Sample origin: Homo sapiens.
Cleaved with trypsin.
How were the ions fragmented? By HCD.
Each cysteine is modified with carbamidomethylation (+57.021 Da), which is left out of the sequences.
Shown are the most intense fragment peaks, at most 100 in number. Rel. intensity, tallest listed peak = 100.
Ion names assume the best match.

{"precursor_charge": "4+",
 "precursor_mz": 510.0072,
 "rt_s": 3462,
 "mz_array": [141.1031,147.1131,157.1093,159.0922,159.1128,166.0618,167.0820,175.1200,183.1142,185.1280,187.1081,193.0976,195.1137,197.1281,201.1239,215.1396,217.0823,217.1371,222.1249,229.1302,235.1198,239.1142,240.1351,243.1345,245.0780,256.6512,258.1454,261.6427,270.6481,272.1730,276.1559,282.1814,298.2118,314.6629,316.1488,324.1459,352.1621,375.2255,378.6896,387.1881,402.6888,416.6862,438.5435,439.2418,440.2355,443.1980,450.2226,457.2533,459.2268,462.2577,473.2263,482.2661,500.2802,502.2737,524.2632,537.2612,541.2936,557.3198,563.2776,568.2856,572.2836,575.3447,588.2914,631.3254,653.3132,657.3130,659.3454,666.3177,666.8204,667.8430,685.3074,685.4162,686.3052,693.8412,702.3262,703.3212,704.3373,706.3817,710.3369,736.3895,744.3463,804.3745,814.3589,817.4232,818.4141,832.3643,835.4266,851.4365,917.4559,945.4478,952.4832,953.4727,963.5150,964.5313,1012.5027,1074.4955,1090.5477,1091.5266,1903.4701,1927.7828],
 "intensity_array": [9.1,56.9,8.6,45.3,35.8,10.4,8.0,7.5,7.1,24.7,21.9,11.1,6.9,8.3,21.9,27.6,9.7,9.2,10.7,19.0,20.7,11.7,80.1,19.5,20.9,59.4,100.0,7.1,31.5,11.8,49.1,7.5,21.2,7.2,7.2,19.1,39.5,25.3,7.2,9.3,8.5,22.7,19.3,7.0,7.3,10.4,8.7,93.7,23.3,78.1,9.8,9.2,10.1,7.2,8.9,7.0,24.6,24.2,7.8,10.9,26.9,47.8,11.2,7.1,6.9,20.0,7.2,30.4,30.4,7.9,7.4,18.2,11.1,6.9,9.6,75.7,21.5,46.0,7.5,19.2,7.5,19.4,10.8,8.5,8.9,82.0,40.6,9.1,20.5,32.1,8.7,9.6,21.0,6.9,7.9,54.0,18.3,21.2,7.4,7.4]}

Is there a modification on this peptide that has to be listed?
No.

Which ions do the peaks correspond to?
* 147.1131 = y1 +K
* 276.1559 = y2 +E
* 375.2255 = y3 +V
* 462.2577 = y4 +S
* 575.3447 = y5 +L
* 706.3817 = y6 +M
* 835.4266 = y7 +E
* 963.5150 = y8 +K
* 482.2661 = y8++
* 667.8430 = y11++ +ELE
* 457.2533 = b4
* 229.1302 = b4++
* 588.2914 = b5 +M
* 703.3212 = b6 +D
* 352.1621 = b6++
* 832.3643 = b7 +E
* 416.6862 = b7++
* 945.4478 = b8 +L
* 473.2263 = b8++
* 1074.4955 = b9 +E
* 666.3177 = b11++ +KE
* 258.1454 = y2-H2O
* 439.2418 = b4-H2O
* 685.3074 = b6-H2O
* 814.3589 = b7-H2O
* 657.3130 = b11-H2O++
* 804.3745 = a7
* 917.4559 = a8
* 159.1128 = int(SV-CO)
* 183.1142 = int(LS-H2O)
* 187.1081 = int(SV)
* 201.1239 = int(LS)
* 215.1396 = int(EL-CO)
* 217.0823 = int(DE-CO)
* 243.1345 = int(EL)
* 245.0780 = int(DE)
* 316.1488 = int(SVE)
* 387.1881 = int(EKE)
* 502.2737 = int(KEML)
* 666.8204 = b11++ M+1

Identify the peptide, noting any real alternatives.
RKGDMDELEKEMLSVEK
ID confidence: near certain

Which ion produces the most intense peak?
mz=258.1454; ion=y2-H2O; description=the last 2 residues (EK), charge 1+ after loss of water

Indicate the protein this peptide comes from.
Structural maintenance of chromosomes protein 1A (SMC1A, Q14683), residues 329 to 345.

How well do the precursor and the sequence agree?
m/z (calc) = 510.0052; error = +3.9 ppm.

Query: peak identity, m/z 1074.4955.
m/z 1074.4955 is labelled b9, which refers to the first 9 residues (RKGDMDELE), charge 1+.